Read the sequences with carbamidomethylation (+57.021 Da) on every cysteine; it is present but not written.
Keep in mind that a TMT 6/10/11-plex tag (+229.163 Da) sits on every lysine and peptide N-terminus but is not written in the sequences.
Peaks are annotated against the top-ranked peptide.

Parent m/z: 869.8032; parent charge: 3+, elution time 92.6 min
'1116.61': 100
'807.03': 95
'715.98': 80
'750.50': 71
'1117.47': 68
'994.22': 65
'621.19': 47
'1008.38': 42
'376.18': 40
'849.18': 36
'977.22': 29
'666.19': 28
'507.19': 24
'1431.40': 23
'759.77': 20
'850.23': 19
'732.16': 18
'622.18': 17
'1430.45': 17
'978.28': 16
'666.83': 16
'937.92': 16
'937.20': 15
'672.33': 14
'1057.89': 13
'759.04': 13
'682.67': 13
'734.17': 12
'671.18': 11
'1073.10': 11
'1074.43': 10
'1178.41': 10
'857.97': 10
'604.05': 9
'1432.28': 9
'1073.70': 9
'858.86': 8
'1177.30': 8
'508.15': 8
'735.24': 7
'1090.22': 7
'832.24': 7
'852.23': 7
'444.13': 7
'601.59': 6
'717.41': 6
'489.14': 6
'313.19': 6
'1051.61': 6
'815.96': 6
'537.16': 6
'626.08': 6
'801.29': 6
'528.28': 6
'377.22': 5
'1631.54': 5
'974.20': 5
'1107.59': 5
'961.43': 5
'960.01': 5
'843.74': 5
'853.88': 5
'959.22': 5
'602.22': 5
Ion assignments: 376.18 y1; 507.19 y2; 621.19 y3; 734.17 y4; 849.18 y5; 977.22 y6; 1177.30 y8; 671.18 b4; 974.20 b7; 601.59 b9++; 666.19 b10++; 1430.45 b11; 715.98 b11++; 815.96 b13++; 937.92 b15++; 994.22 b16++; 1116.61 b18++; 604.05 y3-NH3; 832.24 y5-NH3; 959.22 y6-H2O; 750.50 b12-H2O++; 807.03 b13-H2O++; 1107.59 b18-H2O++; 377.22 y1 iso1; 508.15 y2 iso1; 622.18 y3 iso1; 735.24 y4 iso1; 850.23 y5 iso1; 978.28 y6 iso1
Match: VTQLDSTVEEVSLQDINMK (prob. 0.99)
Modified residues: only the fixed ones; Elemental formula: C106[13C]8H193N25[15N]2O39S; Theoretical neutral mass: 2606.3879 Da; Mass error: -0.0 ppm; Measured neutral mass: 2606.388 Da; Order not fixed by the main ion series: V1-L4, D5-T7, V8-E9, S12-L13

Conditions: The specimen is from Mus musculus. Peptides were generated by digestion with trypsin. Method used for fragmentation: CID. Fragments were measured at unit resolution, so match them within 0.5 m/z.